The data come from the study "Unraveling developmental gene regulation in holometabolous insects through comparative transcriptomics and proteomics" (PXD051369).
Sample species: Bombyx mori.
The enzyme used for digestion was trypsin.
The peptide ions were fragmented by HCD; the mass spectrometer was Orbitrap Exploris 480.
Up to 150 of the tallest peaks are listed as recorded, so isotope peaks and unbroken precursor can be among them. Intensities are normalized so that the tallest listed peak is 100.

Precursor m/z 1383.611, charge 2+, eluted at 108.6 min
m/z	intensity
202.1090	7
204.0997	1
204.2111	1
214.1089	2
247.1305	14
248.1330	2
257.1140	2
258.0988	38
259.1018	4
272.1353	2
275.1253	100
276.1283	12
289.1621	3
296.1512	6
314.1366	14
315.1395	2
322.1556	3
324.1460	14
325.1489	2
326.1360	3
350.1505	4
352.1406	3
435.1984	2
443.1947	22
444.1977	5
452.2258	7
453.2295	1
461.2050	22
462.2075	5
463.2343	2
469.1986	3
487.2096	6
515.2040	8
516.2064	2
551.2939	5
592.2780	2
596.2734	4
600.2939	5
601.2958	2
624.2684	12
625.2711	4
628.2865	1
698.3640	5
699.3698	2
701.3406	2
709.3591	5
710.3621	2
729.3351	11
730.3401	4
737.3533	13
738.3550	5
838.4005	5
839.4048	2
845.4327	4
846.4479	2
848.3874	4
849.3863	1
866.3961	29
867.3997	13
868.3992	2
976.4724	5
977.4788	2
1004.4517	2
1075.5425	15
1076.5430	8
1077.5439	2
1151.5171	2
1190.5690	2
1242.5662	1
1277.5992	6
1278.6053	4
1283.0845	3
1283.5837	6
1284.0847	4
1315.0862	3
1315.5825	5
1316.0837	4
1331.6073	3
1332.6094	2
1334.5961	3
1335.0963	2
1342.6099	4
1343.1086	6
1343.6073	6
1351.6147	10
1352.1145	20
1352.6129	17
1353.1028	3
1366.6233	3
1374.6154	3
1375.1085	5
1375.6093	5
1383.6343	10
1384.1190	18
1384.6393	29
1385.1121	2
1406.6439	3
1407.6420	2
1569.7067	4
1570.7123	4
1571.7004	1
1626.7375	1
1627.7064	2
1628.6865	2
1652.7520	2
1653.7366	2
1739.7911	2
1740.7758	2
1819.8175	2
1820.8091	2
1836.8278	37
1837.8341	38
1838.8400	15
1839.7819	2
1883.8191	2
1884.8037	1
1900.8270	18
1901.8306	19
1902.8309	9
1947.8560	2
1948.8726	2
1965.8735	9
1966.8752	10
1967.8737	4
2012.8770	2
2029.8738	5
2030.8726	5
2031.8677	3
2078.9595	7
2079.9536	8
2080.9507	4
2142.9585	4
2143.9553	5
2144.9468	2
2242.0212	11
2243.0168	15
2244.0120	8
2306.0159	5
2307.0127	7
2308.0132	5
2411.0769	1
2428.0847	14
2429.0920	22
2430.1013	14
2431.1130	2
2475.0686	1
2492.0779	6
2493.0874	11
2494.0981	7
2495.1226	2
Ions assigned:
y2	289.1621
y3	452.2258
y4	551.2939
y5	698.3640
y6	845.4327
y7	976.4724
y8	1075.5425
y9	1190.5690
y10	1277.5992
y11	1406.6439
y12	1569.7067
y15	1900.8270
y16	2029.8738
y17	2142.9585
y18	2306.0159
y19	2492.0779
y20^2+	1315.0862
b2	275.1253
b3	461.2050
b4	624.2684
b5	737.3533
b6	866.3961
y2-17	272.1353
y3-17	435.1984
y13-64	1652.7520
y15-64	1836.8278
y16-64	1965.8735
y17-64	2078.9595
y18-64	2242.0212
y19-64	2428.0847
y20-64^2+	1283.0845
b2-18	257.1140
b3-18	443.1947
b6-18	848.3874
a2	247.1305
a4	596.2734
a5	709.3591
a6	838.4005
precursor-64^2+	1351.6147
precursor-18^2+	1374.6154
precursor-17^2+	1375.1085
int(HW-28)	296.1512
int(EPS)	314.1366
int(WY-28)	322.1556
int(HW)	324.1460
int(WY)	350.1505
int(WYL)	463.2343
int(HWY)	487.2096
int(WYLE)	592.2780
int(HWYL)	600.2939
a2 iso1	248.1330
b2 iso1	276.1283
int(EPS) iso1	315.1395
int(HW) iso1	325.1489
b3-18 iso1	444.1977
y3 iso1	453.2295
b3 iso1	462.2075
int(HWYL) iso1	601.2958
b4 iso1	625.2711
y5 iso1	699.3698
a5 iso1	710.3621
b5 iso1	738.3550
a6 iso1	839.4048
b6-18 iso1	849.3863
b6 iso1	867.3997
b6 iso2	868.3992
y7 iso1	977.4788
y8 iso1	1076.5430
y8 iso2	1077.5439
y10 iso1	1278.6053
y20-64^2+ iso1	1283.5837
y20-64^2+ iso2	1284.0847
y20^2+ iso1	1315.5825
y20^2+ iso2	1316.0837
precursor-64^2+ iso1	1352.1145
precursor-64^2+ iso2	1352.6129
precursor-64^2+ iso3	1353.1028
precursor-17^2+ iso1	1375.6093
y11 iso1	1407.6420
y12 iso1	1570.7123
y15-64 iso1	1837.8341
y15-64 iso2	1838.8400
y15 iso1	1901.8306
y15 iso2	1902.8309
y16-64 iso1	1966.8752
y16-64 iso2	1967.8737
y16 iso1	2030.8726
y16 iso2	2031.8677
y17-64 iso1	2079.9536
y17-64 iso2	2080.9507
y17 iso1	2143.9553
y17 iso2	2144.9468
y18-64 iso1	2243.0168
y18-64 iso2	2244.0120
y18 iso1	2307.0127
y18 iso2	2308.0132
y19-64 iso1	2429.0920
y19-64 iso2	2430.1013
y19-64 iso3	2431.1130
y19 iso1	2493.0874
y19 iso2	2494.0981
What it could be:
1) HHWYLEPSM(ox)YESDVMFFVYNR: 99%
Mods: oxidation on M9
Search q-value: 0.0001